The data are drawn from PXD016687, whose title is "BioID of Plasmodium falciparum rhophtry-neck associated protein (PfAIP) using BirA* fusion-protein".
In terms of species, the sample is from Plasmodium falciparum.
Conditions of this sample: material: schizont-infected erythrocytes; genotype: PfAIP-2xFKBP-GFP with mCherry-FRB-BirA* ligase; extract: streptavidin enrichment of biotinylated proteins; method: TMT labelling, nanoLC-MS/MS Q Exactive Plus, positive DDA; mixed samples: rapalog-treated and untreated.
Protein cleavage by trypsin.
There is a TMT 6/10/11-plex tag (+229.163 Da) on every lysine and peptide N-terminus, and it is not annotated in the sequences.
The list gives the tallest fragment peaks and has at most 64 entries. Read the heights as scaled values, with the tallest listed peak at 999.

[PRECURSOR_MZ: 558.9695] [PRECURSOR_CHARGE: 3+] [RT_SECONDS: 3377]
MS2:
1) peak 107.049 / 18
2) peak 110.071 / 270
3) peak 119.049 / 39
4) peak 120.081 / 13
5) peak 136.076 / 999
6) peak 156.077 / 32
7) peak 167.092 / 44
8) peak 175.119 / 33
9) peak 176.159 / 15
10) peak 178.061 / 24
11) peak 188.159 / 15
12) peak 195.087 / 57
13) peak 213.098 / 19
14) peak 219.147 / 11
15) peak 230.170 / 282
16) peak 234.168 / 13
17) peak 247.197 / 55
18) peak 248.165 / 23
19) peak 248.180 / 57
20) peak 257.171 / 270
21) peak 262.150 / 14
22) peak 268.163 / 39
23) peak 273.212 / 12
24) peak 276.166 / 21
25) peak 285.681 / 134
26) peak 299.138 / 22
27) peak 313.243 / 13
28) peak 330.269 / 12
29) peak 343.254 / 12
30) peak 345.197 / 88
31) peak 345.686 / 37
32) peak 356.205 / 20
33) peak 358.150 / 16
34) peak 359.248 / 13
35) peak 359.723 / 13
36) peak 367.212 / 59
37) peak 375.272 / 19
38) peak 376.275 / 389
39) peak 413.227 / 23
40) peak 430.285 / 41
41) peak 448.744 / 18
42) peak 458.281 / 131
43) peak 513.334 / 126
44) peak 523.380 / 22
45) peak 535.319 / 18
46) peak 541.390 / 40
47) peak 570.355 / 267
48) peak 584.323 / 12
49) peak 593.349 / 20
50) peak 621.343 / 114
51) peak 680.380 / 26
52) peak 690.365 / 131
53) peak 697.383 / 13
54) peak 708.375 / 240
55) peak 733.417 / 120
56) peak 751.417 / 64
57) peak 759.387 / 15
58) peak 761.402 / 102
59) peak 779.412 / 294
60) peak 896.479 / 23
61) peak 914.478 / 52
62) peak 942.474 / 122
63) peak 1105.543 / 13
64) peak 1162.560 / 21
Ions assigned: 376.275 (y1 +K), 513.334 (y2 +H), 257.171 (y2²⁺), 570.355 (y3 +G), 285.681 (y3²⁺), 733.417 (y4 +Y), 367.212 (y4²⁺), 896.479 (y5 +Y), 448.744 (y5²⁺), 345.197 (b1 +D), 458.281 (b2 +I), 621.343 (b3 +Y), 708.375 (b4 +S), 779.412 (b5 +A), 942.474 (b6 +Y), 1105.543 (b7 +Y), 1162.560 (b8 +G), 359.248 (y1-NH3), 690.365 (b4-H2O), 761.402 (b5-H2O), 430.285 (a2), 593.349 (a3), 680.380 (a4), 751.417 (a5), 914.478 (a6), 167.092 (internal GH-CO), 195.087 (internal GH), 358.150 (internal YGH), 110.071 (imm. H), 136.076 (imm. Y), 230.170 (cleaved tag)
Candidate: DIYSAYYGHK (prob. 0.99)
Molecular formula: C73[13C]8H117N15[15N]2O21
Precursor error: +2.8 ppm
Intensity explained: 86%
Cleavages seen: 9 of 9
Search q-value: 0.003
Source protein: Sel1 repeat-containing protein, putative (PF3D7_0204100, Q9TY98)
Residues: 2114-2123
Observed mass: 1673.887 Da
Cleavage: one end was not made by the enzyme